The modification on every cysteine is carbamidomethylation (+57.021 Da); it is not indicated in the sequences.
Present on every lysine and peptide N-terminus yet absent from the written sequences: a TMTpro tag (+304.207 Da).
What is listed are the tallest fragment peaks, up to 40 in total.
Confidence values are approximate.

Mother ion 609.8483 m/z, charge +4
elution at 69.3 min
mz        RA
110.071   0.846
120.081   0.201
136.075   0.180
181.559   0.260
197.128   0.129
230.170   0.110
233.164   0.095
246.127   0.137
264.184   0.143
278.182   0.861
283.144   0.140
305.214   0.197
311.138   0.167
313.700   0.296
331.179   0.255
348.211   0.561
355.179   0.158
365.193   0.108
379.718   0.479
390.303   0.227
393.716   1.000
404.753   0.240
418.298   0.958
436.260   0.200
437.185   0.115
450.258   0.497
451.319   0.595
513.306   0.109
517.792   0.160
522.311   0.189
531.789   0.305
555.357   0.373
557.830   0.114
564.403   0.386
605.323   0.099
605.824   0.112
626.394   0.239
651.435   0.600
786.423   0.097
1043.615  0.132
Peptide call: IHACLYFIAPTGHSLK
Assignment confidence: confident
Not ruled out: nothing close
Formula: C101[13C]14H180N24[15N]4O27S
Theoretical neutral mass: 2435.3645 Da
Bond coverage: 12 of 15
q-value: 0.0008
Protein's organism: Homo sapiens
Order not fixed by the main ion series: P10-H13
Marked peaks: 110.071 [imm. H], 120.081 [imm. F], 136.075 [imm. Y], 278.182 [b2++], 283.144 [YF-CO internal], 305.214 [whole tag], 311.138 [YF internal], 313.700 [b3++], 390.303 [a1+], 393.716 [b4++], 418.298 [b1+], 437.185 [CLY internal], 450.258 [b5++], 451.319 [y1+], 513.306 [y7-H2O++], 522.311 [y7++], 531.789 [b6++], 555.357 [b2+], 557.830 [y8++], 564.403 [y2+], 605.323 [b7++], 605.824 [b7++ iso1], 626.394 [b3+], 651.435 [y3+], 786.423 [b4+], 1043.615 [y7+]

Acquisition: Species of origin: Homo sapiens. HEK293T lysate (10–20 µg) treated with compounds (50 µM, 1 h), DBIA probe labelling, SP3 one-pot digestion (Lys-C/trypsin), TMT 18-plex labelling, streptavidin enrichment of probe-labelled cysteine peptides, fractionation, Orbitrap Eclipse LC-MS/MS. The sample: strain: HEK293T; material: cell lysate; extract: DBIA-labelled cysteine peptides, streptavidin enrichment. Digestion enzyme: trypsin. Mass spectrometer Orbitrap Eclipse, fragmentation HCD.